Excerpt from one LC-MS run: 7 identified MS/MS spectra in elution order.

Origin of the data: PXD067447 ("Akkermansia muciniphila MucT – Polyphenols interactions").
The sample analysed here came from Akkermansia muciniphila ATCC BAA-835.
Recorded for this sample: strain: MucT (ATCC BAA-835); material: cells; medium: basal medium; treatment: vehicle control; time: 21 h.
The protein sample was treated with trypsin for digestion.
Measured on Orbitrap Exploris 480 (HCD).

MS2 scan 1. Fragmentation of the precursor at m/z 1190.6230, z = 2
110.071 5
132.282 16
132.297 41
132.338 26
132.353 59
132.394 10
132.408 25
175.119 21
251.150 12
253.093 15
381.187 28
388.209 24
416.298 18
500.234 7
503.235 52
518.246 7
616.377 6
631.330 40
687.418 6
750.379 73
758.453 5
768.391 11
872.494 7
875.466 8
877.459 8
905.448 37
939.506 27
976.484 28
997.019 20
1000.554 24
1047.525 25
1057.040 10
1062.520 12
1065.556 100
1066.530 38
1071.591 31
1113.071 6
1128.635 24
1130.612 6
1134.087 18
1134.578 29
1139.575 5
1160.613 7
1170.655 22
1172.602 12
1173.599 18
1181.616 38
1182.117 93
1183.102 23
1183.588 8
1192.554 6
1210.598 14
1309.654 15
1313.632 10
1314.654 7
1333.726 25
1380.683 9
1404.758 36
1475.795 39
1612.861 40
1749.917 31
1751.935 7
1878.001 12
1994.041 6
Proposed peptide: IHHDKHHAAYVAGANAAAEKLR (high, 99%)
Peak assignments:
110.071 5 H immonium
132.282 16 ?
132.297 41 ?
132.338 26 ?
132.353 59 ?
132.394 10 ?
132.408 25 ?
175.119 21 y1
251.150 12 b2
253.093 15 int HD
381.187 28 int HDK
388.209 24 b3
416.298 18 y3
500.234 7 ?
503.235 52 b4
518.246 7 int HHDK
616.377 6 y5
631.330 40 b5
687.418 6 y6
750.379 73 b6-H2O
758.453 5 y7
768.391 11 b6
872.494 7 y8
875.466 8 y17++
877.459 8 a7
905.448 37 b7
939.506 27 y18++
976.484 28 b8
997.019 20 y19++
1000.554 24 y10
1047.525 25 b9
1057.040 10 y20-NH3++
1062.520 12 ?
1065.556 100 y20++
1066.530 38 ?
1071.591 31 y11
1113.071 6 ?
1128.635 24 ?
1130.612 6 ?
1134.087 18 y21++
1134.578 29 ?
1139.575 5 ?
1160.613 7 ?
1170.655 22 y12
1172.602 12 ?
1173.599 18 ?
1181.616 38 prec-H2O++
1182.117 93 prec-NH3++
1183.102 23 ?
1183.588 8 ?
1192.554 6 ?
1210.598 14 b10
1309.654 15 b11
1313.632 10 ?
1314.654 7 ?
1333.726 25 y13
1380.683 9 b12
1404.758 36 y14
1475.795 39 y15
1612.861 40 y16
1749.917 31 y17
1751.935 7 ?
1878.001 12 y18
1994.041 6 ?

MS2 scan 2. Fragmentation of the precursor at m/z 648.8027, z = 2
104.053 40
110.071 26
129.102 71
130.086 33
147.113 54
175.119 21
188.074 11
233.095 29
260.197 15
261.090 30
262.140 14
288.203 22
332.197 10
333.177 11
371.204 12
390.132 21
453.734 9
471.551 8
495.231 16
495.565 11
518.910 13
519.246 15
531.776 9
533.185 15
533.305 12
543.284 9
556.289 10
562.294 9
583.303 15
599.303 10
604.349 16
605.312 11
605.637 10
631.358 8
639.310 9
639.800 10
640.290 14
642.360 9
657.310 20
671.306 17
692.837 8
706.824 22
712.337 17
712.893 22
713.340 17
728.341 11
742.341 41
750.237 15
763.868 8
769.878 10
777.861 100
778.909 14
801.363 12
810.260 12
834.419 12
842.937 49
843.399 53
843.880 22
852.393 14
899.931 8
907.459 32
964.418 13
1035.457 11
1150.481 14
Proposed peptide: NTERNWYADK (fairly high, 90%)
Peak assignments:
104.053 40 ?
110.071 26 ?
129.102 71 y1-H2O
130.086 33 y1-NH3
147.113 54 y1
175.119 21 ?
188.074 11 ?
233.095 29 ?
260.197 15 ?
261.090 30 ?
262.140 14 y2
288.203 22 ?
332.197 10 ?
333.177 11 y3
371.204 12 ?
390.132 21 ?
453.734 9 ?
471.551 8 ?
495.231 16 ?
495.565 11 ?
518.910 13 ?
519.246 15 ?
531.776 9 ?
533.185 15 ?
533.305 12 ?
543.284 9 ?
556.289 10 ?
562.294 9 ?
583.303 15 ?
599.303 10 ?
604.349 16 ?
605.312 11 ?
605.637 10 ?
631.358 8 ?
639.310 9 ?
639.800 10 prec-H2O++
640.290 14 prec-NH3++
642.360 9 ?
657.310 20 ?
671.306 17 ?
692.837 8 ?
706.824 22 ?
712.337 17 ?
712.893 22 ?
713.340 17 ?
728.341 11 ?
742.341 41 ?
750.237 15 ?
763.868 8 ?
769.878 10 ?
777.861 100 ?
778.909 14 ?
801.363 12 b6
810.260 12 ?
834.419 12 ?
842.937 49 ?
843.399 53 ?
843.880 22 ?
852.393 14 ?
899.931 8 ?
907.459 32 ?
964.418 13 b7
1035.457 11 b8
1150.481 14 b9

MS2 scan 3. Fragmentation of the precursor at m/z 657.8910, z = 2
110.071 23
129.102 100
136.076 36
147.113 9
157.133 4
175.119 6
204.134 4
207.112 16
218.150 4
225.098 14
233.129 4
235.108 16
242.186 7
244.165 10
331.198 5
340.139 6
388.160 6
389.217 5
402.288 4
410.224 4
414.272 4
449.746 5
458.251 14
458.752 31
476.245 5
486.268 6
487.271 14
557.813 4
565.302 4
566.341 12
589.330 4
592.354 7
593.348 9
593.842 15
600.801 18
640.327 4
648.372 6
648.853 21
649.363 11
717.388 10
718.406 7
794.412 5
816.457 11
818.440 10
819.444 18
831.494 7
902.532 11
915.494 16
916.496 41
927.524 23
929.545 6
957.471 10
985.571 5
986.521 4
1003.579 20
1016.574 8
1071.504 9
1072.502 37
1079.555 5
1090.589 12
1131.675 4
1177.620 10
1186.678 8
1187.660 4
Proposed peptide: KGLSIVADEVRK (fairly high, 90%)
Peak assignments:
110.071 23 ?
129.102 100 y1-H2O
136.076 36 ?
147.113 9 y1
157.133 4 ?
175.119 6 ?
204.134 4 ?
207.112 16 ?
218.150 4 ?
225.098 14 ?
233.129 4 ?
235.108 16 ?
242.186 7 ?
244.165 10 ?
331.198 5 ?
340.139 6 ?
388.160 6 ?
389.217 5 ?
402.288 4 ?
410.224 4 ?
414.272 4 ?
449.746 5 ?
458.251 14 ?
458.752 31 ?
476.245 5 ?
486.268 6 ?
487.271 14 ?
557.813 4 ?
565.302 4 ?
566.341 12 ?
589.330 4 ?
592.354 7 ?
593.348 9 ?
593.842 15 y11++
600.801 18 ?
640.327 4 ?
648.372 6 ?
648.853 21 ?
649.363 11 ?
717.388 10 y6
718.406 7 ?
794.412 5 ?
816.457 11 y7
818.440 10 ?
819.444 18 ?
831.494 7 ?
902.532 11 ?
915.494 16 ?
916.496 41 ?
927.524 23 ?
929.545 6 y8
957.471 10 ?
985.571 5 ?
986.521 4 ?
1003.579 20 ?
1016.574 8 y9
1071.504 9 ?
1072.502 37 ?
1079.555 5 ?
1090.589 12 ?
1131.675 4 ?
1177.620 10 ?
1186.678 8 y11
1187.660 4 ?
Probably mixed in: ALKTALTNTAIAK/2 at m/z 658.40, with y2 at 218.150, b4 at 414.272, y7 at 718.406, y8 at 831.494, y9 at 902.532, b10 at 985.571, y10 at 1003.579, y11 at 1131.675

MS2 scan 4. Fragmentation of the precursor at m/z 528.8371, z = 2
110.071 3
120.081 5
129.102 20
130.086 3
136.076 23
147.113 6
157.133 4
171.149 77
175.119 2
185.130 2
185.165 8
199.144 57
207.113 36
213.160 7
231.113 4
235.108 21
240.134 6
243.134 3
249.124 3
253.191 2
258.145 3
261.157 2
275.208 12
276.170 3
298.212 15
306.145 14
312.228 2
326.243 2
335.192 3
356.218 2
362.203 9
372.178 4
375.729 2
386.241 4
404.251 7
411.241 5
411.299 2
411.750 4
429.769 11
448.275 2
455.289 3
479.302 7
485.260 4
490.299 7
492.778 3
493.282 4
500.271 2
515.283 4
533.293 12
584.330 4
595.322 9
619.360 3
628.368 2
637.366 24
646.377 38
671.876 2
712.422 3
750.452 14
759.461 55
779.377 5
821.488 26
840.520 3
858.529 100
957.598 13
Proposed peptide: VVVLLEEKK (high, 99%)
Peak assignments:
110.071 3 ?
120.081 5 ?
129.102 20 y1-H2O
130.086 3 y1-NH3
136.076 23 ?
147.113 6 y1
157.133 4 ?
171.149 77 a2
175.119 2 ?
185.130 2 ?
185.165 8 int VL-CO
199.144 57 b2
207.113 36 ?
213.160 7 int VL
231.113 4 ?
235.108 21 ?
240.134 6 ?
243.134 3 int LE
249.124 3 ?
253.191 2 ?
258.145 3 y4-H2O++
261.157 2 ?
275.208 12 y2
276.170 3 ?
298.212 15 b3
306.145 14 ?
312.228 2 int VVL
326.243 2 int VLL
335.192 3 ?
356.218 2 int LLE
362.203 9 ?
372.178 4 int LEE
375.729 2 ?
386.241 4 y3-H2O
404.251 7 y3
411.241 5 ?
411.299 2 b4
411.750 4 ?
429.769 11 y7++
448.275 2 ?
455.289 3 int VLLE
479.302 7 y8++
485.260 4 int LLEE
490.299 7 ?
492.778 3 ?
493.282 4 ?
500.271 2 int LEEK
515.283 4 y4-H2O
533.293 12 y4
584.330 4 ?
595.322 9 ?
619.360 3 ?
628.368 2 y5-H2O
637.366 24 ?
646.377 38 y5
671.876 2 ?
712.422 3 ?
750.452 14 ?
759.461 55 y6
779.377 5 ?
821.488 26 ?
840.520 3 y7-H2O
858.529 100 y7
957.598 13 y8
Probably mixed in: AYAIFKTGGK/2 at m/z 528.30, with b2 at 235.108, y3 at 261.157, b3 at 306.145, y4 at 362.203, y5 at 490.299, y6 at 637.366, y7 at 750.452, y8 at 821.488

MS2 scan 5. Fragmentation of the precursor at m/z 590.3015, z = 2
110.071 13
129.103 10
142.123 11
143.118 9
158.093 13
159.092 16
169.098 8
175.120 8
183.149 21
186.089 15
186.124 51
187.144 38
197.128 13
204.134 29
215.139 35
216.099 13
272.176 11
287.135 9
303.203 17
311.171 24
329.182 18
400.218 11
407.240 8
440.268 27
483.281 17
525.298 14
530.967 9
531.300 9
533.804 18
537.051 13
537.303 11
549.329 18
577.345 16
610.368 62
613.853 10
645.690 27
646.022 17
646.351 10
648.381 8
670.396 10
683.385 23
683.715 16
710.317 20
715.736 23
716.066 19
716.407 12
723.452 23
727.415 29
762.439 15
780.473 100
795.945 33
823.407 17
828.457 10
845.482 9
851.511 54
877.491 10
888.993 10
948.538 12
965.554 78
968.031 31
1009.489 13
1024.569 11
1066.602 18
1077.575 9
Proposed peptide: AVWLEDGHPR (fairly high, 90%)
Peak assignments:
110.071 13 H immonium
129.103 10 ?
142.123 11 ?
143.118 9 a2
158.093 13 y1-NH3
159.092 16 W immonium
169.098 8 ?
175.120 8 y1
183.149 21 ?
186.089 15 ?
186.124 51 ?
187.144 38 ?
197.128 13 ?
204.134 29 ?
215.139 35 ?
216.099 13 ?
272.176 11 y2
287.135 9 ?
303.203 17 ?
311.171 24 ?
329.182 18 ?
400.218 11 ?
407.240 8 ?
440.268 27 ?
483.281 17 ?
525.298 14 ?
530.967 9 ?
531.300 9 ?
533.804 18 ?
537.051 13 ?
537.303 11 ?
549.329 18 ?
577.345 16 ?
610.368 62 ?
613.853 10 ?
645.690 27 ?
646.022 17 ?
646.351 10 ?
648.381 8 ?
670.396 10 ?
683.385 23 ?
683.715 16 ?
710.317 20 y6
715.736 23 ?
716.066 19 ?
716.407 12 ?
723.452 23 ?
727.415 29 ?
762.439 15 ?
780.473 100 ?
795.945 33 ?
823.407 17 y7
828.457 10 ?
845.482 9 ?
851.511 54 ?
877.491 10 ?
888.993 10 ?
948.538 12 ?
965.554 78 ?
968.031 31 ?
1009.489 13 y8
1024.569 11 ?
1066.602 18 ?
1077.575 9 ?
Probably mixed in: LTNAGLGLHVGK/2 at m/z 590.35, with y2 at 204.134, b2 at 215.139, y3 at 303.203, b3 at 329.182, b4 at 400.218, y6 at 610.368, y7 at 723.452, y8 at 780.473, y9 at 851.511, b9 at 877.491, y10 at 965.554, y11 at 1066.602

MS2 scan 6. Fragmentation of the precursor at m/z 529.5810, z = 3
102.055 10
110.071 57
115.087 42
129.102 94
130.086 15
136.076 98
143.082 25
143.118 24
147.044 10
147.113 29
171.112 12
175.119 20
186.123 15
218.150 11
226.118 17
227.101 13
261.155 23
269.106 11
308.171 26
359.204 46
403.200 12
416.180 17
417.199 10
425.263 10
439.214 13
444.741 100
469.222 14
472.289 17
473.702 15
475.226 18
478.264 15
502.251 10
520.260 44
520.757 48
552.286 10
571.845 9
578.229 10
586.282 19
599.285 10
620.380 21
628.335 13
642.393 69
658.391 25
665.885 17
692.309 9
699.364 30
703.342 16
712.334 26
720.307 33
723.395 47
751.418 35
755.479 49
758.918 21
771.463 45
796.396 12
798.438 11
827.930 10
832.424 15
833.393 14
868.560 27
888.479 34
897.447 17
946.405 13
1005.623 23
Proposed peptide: YPEYHTGFNPYAK (high, 99%)
Peak assignments:
102.055 10 E immonium
110.071 57 H immonium
115.087 42 ?
129.102 94 y1-H2O
130.086 15 y1-NH3
136.076 98 Y immonium
143.082 25 ?
143.118 24 ?
147.044 10 ?
147.113 29 y1
171.112 12 ?
175.119 20 ?
186.123 15 ?
218.150 11 y2
226.118 17 ?
227.101 13 ?
261.155 23 ?
269.106 11 ?
308.171 26 ?
359.204 46 ?
403.200 12 ?
416.180 17 ?
417.199 10 ?
425.263 10 ?
439.214 13 ?
444.741 100 ?
469.222 14 ?
472.289 17 ?
473.702 15 ?
475.226 18 y12+++
478.264 15 y4
502.251 10 ?
520.260 44 ?
520.757 48 ?
552.286 10 ?
571.845 9 ?
578.229 10 ?
586.282 19 ?
599.285 10 y10++
620.380 21 ?
628.335 13 ?
642.393 69 ?
658.391 25 ?
665.885 17 ?
692.309 9 ?
699.364 30 ?
703.342 16 ?
712.334 26 y12++
720.307 33 ?
723.395 47 ?
751.418 35 ?
755.479 49 ?
758.918 21 ?
771.463 45 ?
796.396 12 y7
798.438 11 ?
827.930 10 ?
832.424 15 ?
833.393 14 ?
868.560 27 ?
888.479 34 ?
897.447 17 y8
946.405 13 ?
1005.623 23 ?
Probably mixed in: AADTSHHIIGLIPSR/3 at m/z 529.96, with b2 at 143.082, y1 at 175.119, y3 at 359.204, y4 at 472.289, y6 at 642.393, b7 at 720.307, y7 at 755.479, b8 at 833.393, y8 at 868.560, y9 at 1005.623

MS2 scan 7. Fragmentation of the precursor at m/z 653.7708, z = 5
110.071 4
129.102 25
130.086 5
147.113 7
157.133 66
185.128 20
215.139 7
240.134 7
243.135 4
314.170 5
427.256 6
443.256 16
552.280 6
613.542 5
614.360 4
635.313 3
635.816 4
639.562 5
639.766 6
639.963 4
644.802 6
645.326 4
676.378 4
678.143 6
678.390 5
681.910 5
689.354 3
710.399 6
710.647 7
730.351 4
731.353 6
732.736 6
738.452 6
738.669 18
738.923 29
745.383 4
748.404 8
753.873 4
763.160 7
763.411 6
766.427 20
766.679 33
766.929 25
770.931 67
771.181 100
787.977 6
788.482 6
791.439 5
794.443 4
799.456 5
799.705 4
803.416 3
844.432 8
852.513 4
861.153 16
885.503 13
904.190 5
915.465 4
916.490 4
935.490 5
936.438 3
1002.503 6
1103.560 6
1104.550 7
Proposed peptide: AIELEKPIKSEGEHEVIIKVHPQVEATLK (fairly high, 90%)
Peak assignments:
110.071 4 H immonium
129.102 25 y1-H2O
130.086 5 y1-NH3
147.113 7 y1
157.133 66 a2
185.128 20 b2
215.139 7 ?
240.134 7 ?
243.135 4 ?
314.170 5 b3
427.256 6 b4
443.256 16 y8++
552.280 6 ?
613.542 5 ?
614.360 4 y16+++
635.313 3 ?
635.816 4 ?
639.562 5 y28^5
639.766 6 y28^5 iso1
639.963 4 y28^5 iso2
644.802 6 ?
645.326 4 ?
676.378 4 y18+++
678.143 6 ?
678.390 5 ?
681.910 5 y12++
689.354 3 ?
710.399 6 ?
710.647 7 ?
730.351 4 ?
731.353 6 ?
732.736 6 ?
738.452 6 y13++
738.669 18 ?
738.923 29 ?
745.383 4 ?
748.404 8 y20+++
753.873 4 ?
763.160 7 ?
763.411 6 ?
766.427 20 ?
766.679 33 ?
766.929 25 ?
770.931 67 ?
771.181 100 ?
787.977 6 y14++
788.482 6 y14++ iso1
791.439 5 ?
794.443 4 ?
799.456 5 ?
799.705 4 ?
803.416 3 ?
844.432 8 ?
852.513 4 y15++
861.153 16 y23+++
885.503 13 y8
904.190 5 ?
915.465 4 ?
916.490 4 ?
935.490 5 ?
936.438 3 ?
1002.503 6 ?
1103.560 6 ?
1104.550 7 ?